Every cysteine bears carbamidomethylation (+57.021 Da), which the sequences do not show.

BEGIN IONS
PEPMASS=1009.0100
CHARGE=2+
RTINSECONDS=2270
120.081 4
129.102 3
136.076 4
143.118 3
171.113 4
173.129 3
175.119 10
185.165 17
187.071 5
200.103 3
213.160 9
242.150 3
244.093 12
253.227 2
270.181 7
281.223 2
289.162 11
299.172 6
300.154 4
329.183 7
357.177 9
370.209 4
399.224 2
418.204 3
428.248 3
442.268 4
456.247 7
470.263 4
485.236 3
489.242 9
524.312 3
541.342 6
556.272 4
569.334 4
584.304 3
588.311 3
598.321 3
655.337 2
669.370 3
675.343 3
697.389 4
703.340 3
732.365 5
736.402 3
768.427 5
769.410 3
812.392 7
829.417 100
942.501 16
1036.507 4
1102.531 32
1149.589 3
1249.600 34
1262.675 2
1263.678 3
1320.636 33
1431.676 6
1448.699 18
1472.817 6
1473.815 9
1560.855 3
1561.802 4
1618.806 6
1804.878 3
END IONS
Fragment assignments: 120.081: Imm-F, 143.118: IG-CO internal, 171.113: IG internal, 175.119: y1, 185.165: a2, 187.071: GE internal, 200.103: QA internal, 213.160: b2, 242.150: LQ internal, 244.093: EN internal, 270.181: b3, 289.162: y2, 299.172: GLQ internal, 300.154: IGE internal, 357.177: IGEG internal, 370.209: GLQA internal, 399.224: b4, 418.204: y3, 428.248: a5, 456.247: b5, 489.242: y4, 569.334: b6, 588.311: y5, 675.343: y6, 697.389: b7, 732.365: y7, 768.427: b8, 812.392: y8-NH3, 829.417: y8, 942.501: y9, 1102.531: y10, 1249.600: y11, 1320.636: y12, 1431.676: y13-NH3, 1448.699: y13, 1618.806: y15, 1804.878: y17
Suggested sequence: VIGEGLQAFCIPGSVAENR
Confidence: 0.99
PTMs: only the fixed ones; Calculated monoisotopic mass: 2016.0099 Da; Error: -2.2 ppm; Precursor neutral mass: 2016.005 Da

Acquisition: The proteins were cleaved with trypsin. The peptide ions were fragmented by HCD; the mass spectrometer was Q Exactive HF.